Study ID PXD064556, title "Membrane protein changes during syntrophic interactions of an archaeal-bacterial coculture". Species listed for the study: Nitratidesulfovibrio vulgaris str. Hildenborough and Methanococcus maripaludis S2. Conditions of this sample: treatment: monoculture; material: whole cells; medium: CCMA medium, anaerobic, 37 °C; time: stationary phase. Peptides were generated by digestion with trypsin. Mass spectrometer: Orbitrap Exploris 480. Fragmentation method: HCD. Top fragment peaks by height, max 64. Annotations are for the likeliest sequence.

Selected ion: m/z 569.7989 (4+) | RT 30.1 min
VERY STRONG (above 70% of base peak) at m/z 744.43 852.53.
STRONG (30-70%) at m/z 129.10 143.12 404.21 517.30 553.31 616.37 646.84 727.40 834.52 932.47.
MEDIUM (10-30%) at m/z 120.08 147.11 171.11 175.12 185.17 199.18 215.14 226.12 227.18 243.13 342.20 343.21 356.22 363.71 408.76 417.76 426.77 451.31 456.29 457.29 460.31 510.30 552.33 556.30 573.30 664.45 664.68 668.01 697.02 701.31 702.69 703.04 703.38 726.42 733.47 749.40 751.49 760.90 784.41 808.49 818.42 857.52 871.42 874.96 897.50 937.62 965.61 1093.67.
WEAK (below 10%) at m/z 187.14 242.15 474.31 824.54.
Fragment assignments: [(120.08, "Imm-F"), (129.10, "y1-H2O"), (143.12, "a2"), (147.11, "y1"), (171.11, "b2"), (460.31, "y4"), (573.30, "y9++"), (646.84, "y10++"), (664.68, "y16+++"), (702.69, "y17+++"), (703.38, "y11++"), (760.90, "y12++"), (818.42, "y13++"), (871.42, "b8"), (874.96, "y14++"), (932.47, "y15++")]
Interpretation: AVNKDLDDLFNYRHDLSIK
Posterior probability: 0.99
Chemical formula: C101H158N28O32 | Error: +3.0 ppm | Intensity explained: 25% | Bonds covered: 11 of 18 | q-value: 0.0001 | Species: Methanococcus maripaludis | Order taken from the database: A1-V2, N11-D15, L16-I18
Likely also present: LLRLPASTIQVIGAEK, 3+, precursor 570.35. Ions: b2 227.18, y4 404.21, y5 517.30, y6 616.37, b6 664.45, y7 744.43, b7 751.49, b8 852.53, y8 857.52, b9 965.61, b10 1093.67